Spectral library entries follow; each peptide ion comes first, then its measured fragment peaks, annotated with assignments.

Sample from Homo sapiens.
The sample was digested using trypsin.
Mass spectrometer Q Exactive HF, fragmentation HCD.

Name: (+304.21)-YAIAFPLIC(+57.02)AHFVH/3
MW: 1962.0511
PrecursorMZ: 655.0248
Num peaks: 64
103.05 3
110.07 2
110.07 27 H immonium
120.08 100 F immonium
156.07 2
156.08 38 y1
156.08 2
177.11 7
183.15 18 int(PL-28)
211.14 14 int(PL)
230.17 2
233.18 2
245.13 3 int(FP)
255.15 6 y2
257.14 2 int(HF-28)
285.13 6 int(HF)
303.26 2
303.28 3
305.22 3 tag ion
324.23 3 int(PLI)
356.17 6 int(AHF)
358.21 2 int(FPL)
366.19 3
369.13 7 int(C(+57.02)AH)
384.20 5 y3-18
402.21 6 y3
418.30 2
440.28 4 a1
442.21 4 y7^2
451.32 4
454.22 2
455.24 3 int(AHFV)
468.28 17 b1
482.22 3 int(IC(+57.02)AH)
488.21 4
511.32 2 a2
516.20 10 int(C(+57.02)AHF)
539.27 6 y4
539.32 53 b2
555.29 3 int(PLIC(+57.02)A)
601.29 3
610.31 6 y5
615.27 9
624.41 4 a3
629.29 4
630.45 3
631.45 4
651.40 2
652.40 58 b3
664.36 3
692.36 10 int(PLIC(+57.02)AH)
722.43 3
723.44 79 b4
728.36 5
770.34 11 y6
811.43 4
839.42 12
842.51 5 a5
870.51 24 b5
883.42 9 y7
938.49 7
996.51 5 y8
1080.64 3 b7
1093.57 10 y9
Conf.: 0.99